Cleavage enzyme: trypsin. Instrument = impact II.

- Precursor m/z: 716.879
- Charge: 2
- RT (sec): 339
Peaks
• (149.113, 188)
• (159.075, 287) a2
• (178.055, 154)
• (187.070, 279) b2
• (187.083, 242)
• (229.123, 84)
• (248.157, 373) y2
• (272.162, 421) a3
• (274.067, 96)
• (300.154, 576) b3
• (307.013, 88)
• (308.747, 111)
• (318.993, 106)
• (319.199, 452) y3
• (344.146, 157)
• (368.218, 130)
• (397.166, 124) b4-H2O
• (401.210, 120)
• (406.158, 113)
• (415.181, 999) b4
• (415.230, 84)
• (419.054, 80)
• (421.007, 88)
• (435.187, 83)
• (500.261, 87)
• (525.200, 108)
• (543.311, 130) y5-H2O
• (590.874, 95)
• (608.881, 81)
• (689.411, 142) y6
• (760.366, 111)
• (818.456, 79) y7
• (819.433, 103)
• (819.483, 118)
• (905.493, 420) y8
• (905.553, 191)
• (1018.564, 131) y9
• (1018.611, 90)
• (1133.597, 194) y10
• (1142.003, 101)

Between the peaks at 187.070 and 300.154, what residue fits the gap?
Gap of 113.084 observed, consistent with residue mass 113.084 for leucine or isoleucine (L/I).

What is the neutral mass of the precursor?
Using (m/z − 1.00728) × 2, the mass is 1431.743 Da.

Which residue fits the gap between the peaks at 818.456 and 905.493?
The spacing of 87.037 matches serine (S), whose residue mass is 87.032.

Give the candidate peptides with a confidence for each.
DAIDLSEKLEATK, confident

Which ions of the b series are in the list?
b2, b3 and b4.

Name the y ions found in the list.
y2, y3, y6, y7, y8, y9 and y10.

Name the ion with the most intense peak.
m/z 415.181, ion b4, the first 4 residues (DAID), charge 1+.